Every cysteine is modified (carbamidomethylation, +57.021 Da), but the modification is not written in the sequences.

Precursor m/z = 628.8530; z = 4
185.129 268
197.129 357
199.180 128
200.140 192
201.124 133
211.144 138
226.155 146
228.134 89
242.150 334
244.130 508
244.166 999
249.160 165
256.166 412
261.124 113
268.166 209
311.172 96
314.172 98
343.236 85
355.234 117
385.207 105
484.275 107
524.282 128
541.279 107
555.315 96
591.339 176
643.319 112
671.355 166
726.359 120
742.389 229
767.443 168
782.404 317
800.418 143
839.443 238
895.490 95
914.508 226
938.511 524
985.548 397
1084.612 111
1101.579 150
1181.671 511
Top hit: VAALEASGTLAALYPVAFSSHLVPK
Posterior probability: 0.99
Not ruled out: none in contention
Modified residues: none
Elemental formula: C117H186N28O33
Calculated mass: 2511.3737 Da
Mass error: +3.7 ppm
Neutral mass: 2511.383 Da
Order not fixed by the main ion series: V1-A3, S7-T9, L10-Y14, S19-L22, P24-K25
Fragment assignments:
m/z 244.166: y2+
m/z 1181.671: y11+
m/z 256.166: int(AAL)
m/z 985.548: y9+
m/z 197.129: int(PV)
m/z 242.150: b3+
m/z 782.404: b9-H2O+
m/z 185.129: int(AL)
m/z 914.508: y8+
m/z 268.166: int(PVA)
m/z 591.339: y11++
m/z 767.443: y7+
m/z 226.155: y2-H2O+
m/z 800.418: b9+
m/z 355.234: b4+
m/z 261.124: int(YP)
m/z 1084.612: y10+
m/z 484.275: b5+
m/z 385.207: int(AALE)
m/z 314.172: int(ALE)
m/z 555.315: b6+
m/z 895.490: b10-H2O+
m/z 343.236: y3+

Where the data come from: Taxonomy: Homo sapiens. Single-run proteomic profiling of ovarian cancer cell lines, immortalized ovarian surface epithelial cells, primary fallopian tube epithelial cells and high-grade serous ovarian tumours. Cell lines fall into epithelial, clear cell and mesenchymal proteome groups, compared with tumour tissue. The sample: material: cell line; strain: HEYA8. Protease: trypsin. The spectra were recorded with HCD fragmentation.